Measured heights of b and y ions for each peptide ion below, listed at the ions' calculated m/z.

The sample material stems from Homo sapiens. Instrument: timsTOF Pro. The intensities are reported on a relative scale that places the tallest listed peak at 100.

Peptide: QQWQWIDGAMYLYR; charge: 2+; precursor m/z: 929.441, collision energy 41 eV
443.2037 79 b3+
571.2623 53 b4+
614.3297 58 y4+
745.3702 51 y5+
757.3416 25 b5+
816.4073 100 y6+
873.4287 46 y7+
985.4526 35 b7+
988.4557 67 y8+
1101.5398 33 y9+
1287.6190 61 y10+
1415.6776 46 y11+

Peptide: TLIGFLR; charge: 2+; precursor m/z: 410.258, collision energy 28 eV
288.2030 100 y2+
435.2714 90 y3+
492.2929 95 y4+
605.3770 67 y5+
718.4610 53 y6+

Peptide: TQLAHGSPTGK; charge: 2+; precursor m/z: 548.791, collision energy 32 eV
343.1976 44 b3+
546.2882 69 y6+
683.3471 58 y7+
695.3471 100 b7+
754.3842 27 y8+
867.4683 66 y9+
995.5269 76 y10+

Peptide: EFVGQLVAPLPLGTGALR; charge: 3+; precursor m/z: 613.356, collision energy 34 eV
392.7374 89 y8++
416.2616 77 y4+
449.2794 100 y9++
517.3093 63 y5+
574.3307 87 y6+
674.3508 62 b6+
687.4148 64 y7+
784.4676 61 y8+
844.4564 82 b8+
897.5516 35 y9+
994.6044 57 y10+
1065.6415 33 y11+

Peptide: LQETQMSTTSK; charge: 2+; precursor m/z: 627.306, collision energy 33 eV
436.2402 98 y4+
472.2402 75 b4+
523.2722 58 y5+
654.3127 70 y6+
782.3713 58 y7+
818.3713 100 b7+
883.4189 73 y8+
1012.4615 46 y9+

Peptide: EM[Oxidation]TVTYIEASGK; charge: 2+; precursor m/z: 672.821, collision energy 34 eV
378.1329 39 b3+
578.2490 31 b5+
604.3301 100 y6+
767.3934 41 y7+
868.4411 88 y8+
967.5095 46 y9+

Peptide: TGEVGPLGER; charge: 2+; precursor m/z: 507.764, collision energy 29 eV
288.1190 43 b3+
361.1830 46 y3+
387.1874 25 b4+
474.2671 30 y4+
571.3198 100 y5+
628.3413 68 y6+
727.4097 24 y7+
856.4523 21 y8+
913.4738 14 y9+

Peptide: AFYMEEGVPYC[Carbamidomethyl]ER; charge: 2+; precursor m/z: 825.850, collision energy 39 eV
219.1128 19 b2+
382.1761 37 b3+
464.1922 13 y3+
513.2166 16 b4+
627.2555 51 y4+
642.2592 24 b5+
724.3083 100 y5+
771.3018 20 b6+
823.3767 14 y6+
828.3232 19 b7+
880.3982 29 y7+
927.3917 17 b8+
1009.4407 17 y8+
1024.4445 26 b9+
1138.4834 16 y9+
1269.5238 42 y10+
1432.5872 8 y11+

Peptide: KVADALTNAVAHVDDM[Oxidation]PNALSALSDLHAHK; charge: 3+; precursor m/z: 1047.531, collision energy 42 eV
414.2347 74 b4+
485.2718 50 b5+
492.2677 80 y4+
527.7982 94 b11++
598.3559 66 b6+
605.3518 62 y5+
645.8619 86 b13++
688.8677 100 y13++
699.4036 18 b7+
703.3754 62 b14++
737.3940 53 y14++
760.8888 76 b15++
807.4108 15 y7+
810.9117 74 y15++
813.4465 62 b8+
834.4065 65 b16++
884.4836 39 b9+
920.4948 61 y8+
983.5520 20 b10+
991.5320 64 y9+
1032.0149 73 b20++
1044.0023 7 y19++
1054.5891 18 b11+
1075.5310 69 b21++
1078.5640 39 y10+
1129.0552 86 y21++
1167.5916 55 b23++
1272.1190 74 y24++
1328.6610 55 y25++
1421.6931 43 y27++

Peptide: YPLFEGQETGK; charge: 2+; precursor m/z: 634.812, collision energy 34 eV
305.1819 100 y3+
374.2074 81 b3+
434.2245 59 y4+
521.2758 41 b4+
619.3046 39 y6+
748.3472 48 y7+
895.4156 82 y8+
1008.4996 51 y9+
1065.4888 40 b9+
1105.5524 53 y10+

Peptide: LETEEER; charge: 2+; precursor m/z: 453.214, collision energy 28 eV
243.1339 78 b2+
304.1616 85 y2+
433.2041 81 y3+
562.2467 56 y4+
663.2944 100 y5+
792.3370 50 y6+

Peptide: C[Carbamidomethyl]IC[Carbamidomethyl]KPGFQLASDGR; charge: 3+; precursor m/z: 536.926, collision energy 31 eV
232.1404 48 y2+
274.1220 21 b2+
434.1526 47 b3+
434.1994 71 y4+
505.2365 93 y5+
524.2645 65 y10++
552.7701 54 b9++
562.2476 38 b4+
618.3206 54 y6+
668.3273 38 y12++
716.3218 40 b6+
746.3792 62 y7+
893.4476 22 y8+
950.4690 56 y9+
991.4488 19 b8+
1047.5217 100 y10+
1175.6167 26 y11+